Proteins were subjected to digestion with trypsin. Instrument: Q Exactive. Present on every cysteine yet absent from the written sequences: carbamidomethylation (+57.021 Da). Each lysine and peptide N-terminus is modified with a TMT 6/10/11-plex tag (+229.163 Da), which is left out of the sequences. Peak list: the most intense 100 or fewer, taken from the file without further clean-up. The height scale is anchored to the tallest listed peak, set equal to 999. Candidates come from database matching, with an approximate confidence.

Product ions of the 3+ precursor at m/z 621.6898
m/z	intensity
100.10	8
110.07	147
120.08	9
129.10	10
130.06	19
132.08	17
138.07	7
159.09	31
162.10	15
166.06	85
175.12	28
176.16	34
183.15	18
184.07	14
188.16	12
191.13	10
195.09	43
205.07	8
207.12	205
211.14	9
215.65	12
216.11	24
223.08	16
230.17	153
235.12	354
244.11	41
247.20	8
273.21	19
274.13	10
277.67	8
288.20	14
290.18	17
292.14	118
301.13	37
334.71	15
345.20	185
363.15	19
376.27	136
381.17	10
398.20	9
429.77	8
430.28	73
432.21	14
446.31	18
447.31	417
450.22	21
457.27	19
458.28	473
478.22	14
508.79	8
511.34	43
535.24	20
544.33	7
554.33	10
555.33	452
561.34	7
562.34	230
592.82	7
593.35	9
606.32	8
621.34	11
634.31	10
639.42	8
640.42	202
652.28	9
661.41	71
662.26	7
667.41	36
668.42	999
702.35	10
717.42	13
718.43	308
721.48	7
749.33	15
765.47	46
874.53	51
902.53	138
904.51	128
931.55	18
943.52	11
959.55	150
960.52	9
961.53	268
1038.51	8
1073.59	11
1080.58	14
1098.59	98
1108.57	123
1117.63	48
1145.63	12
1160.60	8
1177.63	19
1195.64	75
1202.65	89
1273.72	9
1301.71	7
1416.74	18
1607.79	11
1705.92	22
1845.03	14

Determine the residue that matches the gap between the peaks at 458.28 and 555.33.
Subtraction gives 97.05, which matches the residue mass of proline (P) (97.05).

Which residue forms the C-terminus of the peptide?
It is lysine (K).

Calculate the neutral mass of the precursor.
1862.048 Da, obtained as 3 × (m/z − 1.00728).

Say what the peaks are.
ion	m/z
y1+	376.27
y2+	447.31
y3+	562.34
y4+	661.41
y5+	718.43
y6+	904.51
y7+	961.53
y8+	1098.59
y9+	1195.64
b1+	345.20
b2+	458.28
b3+	555.33
b4+	668.42
b5+	765.47
b6+	902.53
b7+	959.55
b8+	1145.63
b9+	1202.65
b10+	1301.71
b11+	1416.74
y2-NH3++	215.65
y3-H2O+	544.33
y7-H2O+	943.52
y8-H2O+	1080.58
y9-H2O+	1177.63
b9-H2O++	592.82
a2+	430.28
a4+	640.42
a6+	874.53
a7+	931.55
a8+	1117.63
a10+	1273.72
internal IP-CO	183.15
internal HG	195.09
internal PH-CO	207.12
internal IP	211.14
internal GW-CO	216.11
internal PH	235.12
internal GW	244.11
internal PHG	292.14
internal GWG	301.13
internal HGW	381.17
internal PHGW	478.22
internal PHGWG	535.24
internal PHGWGV	634.31
immonium H	110.07
immonium W	159.09
cleaved tag	230.17

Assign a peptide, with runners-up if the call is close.
DIPIPHGWGVDAK
Match confidence: 0.99

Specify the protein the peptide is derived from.
Malate dehydrogenase (NEMVEDRAFT_v1g202059, A7RTU3), residues 223 to 235.

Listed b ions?
b1, b2, b3, b4, b5, b6, b7, b8, b9, b10 and b11.

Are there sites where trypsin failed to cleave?
The peptide contains none.

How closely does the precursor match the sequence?
We calculate m/z 621.6891, so the error is +1.0 ppm.